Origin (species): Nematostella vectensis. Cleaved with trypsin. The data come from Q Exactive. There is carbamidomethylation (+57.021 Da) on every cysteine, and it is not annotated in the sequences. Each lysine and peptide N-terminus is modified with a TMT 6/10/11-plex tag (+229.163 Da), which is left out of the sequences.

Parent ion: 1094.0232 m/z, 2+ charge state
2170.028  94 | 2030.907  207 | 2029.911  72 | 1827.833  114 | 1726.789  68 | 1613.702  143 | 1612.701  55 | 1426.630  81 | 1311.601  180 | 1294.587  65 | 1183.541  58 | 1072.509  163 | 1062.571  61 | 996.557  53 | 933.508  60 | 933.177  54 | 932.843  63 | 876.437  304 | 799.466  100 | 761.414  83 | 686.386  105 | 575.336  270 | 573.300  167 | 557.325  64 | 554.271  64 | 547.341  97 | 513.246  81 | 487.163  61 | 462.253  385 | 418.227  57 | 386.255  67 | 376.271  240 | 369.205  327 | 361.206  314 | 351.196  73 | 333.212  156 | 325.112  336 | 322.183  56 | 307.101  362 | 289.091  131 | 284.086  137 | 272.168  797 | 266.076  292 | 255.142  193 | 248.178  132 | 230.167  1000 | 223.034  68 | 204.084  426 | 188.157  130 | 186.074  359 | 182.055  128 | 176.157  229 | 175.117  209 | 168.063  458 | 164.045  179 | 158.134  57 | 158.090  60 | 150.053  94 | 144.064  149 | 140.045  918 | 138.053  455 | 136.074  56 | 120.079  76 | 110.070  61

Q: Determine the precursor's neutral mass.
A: Result 2186.032 Da; calc: (m/z − 1.00728) × 2.

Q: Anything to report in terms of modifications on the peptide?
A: No modifications to list.

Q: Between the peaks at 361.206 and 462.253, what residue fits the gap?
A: The separation is 101.047, consistent with threonine (T) at residue mass 101.048.

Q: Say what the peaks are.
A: 120.079 -> imm. F, 158.090 -> y1-NH3, 175.117 -> y1, 230.167 -> intact tag, 255.142 -> y2-NH3, 272.168 -> y2, 333.212 -> a1, 361.206 -> b1, 462.253 -> b2, 547.341 -> a3, 557.325 -> b3-H2O, 575.336 -> b3, 761.414 -> b4, 876.437 -> b5, 1183.541 -> y11, 1311.601 -> y12, 1426.630 -> y13, 1612.701 -> y14

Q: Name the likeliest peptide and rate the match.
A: {"MTLWDQSFTTSTGTEPR": "very strong, 99%"}

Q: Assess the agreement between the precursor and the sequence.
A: The expected m/z is 1094.0331, making the error -9.1 ppm.

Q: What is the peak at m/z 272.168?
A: m/z 272.168, ion y2, the last 2 residues (PR), charge 1+.

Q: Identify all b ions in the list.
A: b1, b2, b3, b4 and b5.

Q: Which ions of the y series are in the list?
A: y1, y2, y11, y12, y13 and y14.